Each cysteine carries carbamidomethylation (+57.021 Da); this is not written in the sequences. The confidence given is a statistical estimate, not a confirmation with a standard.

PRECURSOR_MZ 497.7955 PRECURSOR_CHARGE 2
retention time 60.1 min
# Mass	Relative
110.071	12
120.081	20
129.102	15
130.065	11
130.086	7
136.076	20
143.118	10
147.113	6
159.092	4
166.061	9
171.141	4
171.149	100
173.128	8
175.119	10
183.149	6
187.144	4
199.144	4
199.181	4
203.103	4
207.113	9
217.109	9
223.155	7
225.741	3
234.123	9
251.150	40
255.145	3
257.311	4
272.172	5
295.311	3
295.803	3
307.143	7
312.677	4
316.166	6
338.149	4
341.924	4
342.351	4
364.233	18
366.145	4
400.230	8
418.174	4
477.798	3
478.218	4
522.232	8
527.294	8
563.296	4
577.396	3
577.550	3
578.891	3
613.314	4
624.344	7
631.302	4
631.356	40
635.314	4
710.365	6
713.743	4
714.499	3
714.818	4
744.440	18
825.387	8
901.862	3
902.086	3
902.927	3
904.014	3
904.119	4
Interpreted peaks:
110.071  imm(H)
136.076  imm(Y)
175.119  y_1
223.155  a_2
251.150  b_2
255.145  y_2-NH3
272.172  y_2
312.677  b_5(2+)
364.233  b_3
624.344  b_5
631.356  y_5
744.440  y_6
Call: LHLPYVPR (probable)
Modified residues: none | Elemental formula: C48H75N13O10 | Calculated mass: 993.5760 Da | From protein: EF-hand domain pair (A0A0F7SH49) | Location: 85-92 | Precursor neutral mass: 993.576 Da

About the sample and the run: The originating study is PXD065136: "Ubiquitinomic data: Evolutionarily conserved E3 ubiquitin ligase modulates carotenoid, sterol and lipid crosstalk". Taxon: Phaffia rhodozyma. Sample details: strain: CBS 6938; material: cells; time: 12 h culture; extract: K-ε-GG ubiquitin remnant peptide enrichment. Digestion: trypsin. Instrument = Q Exactive HF-X; fragmentation = HCD.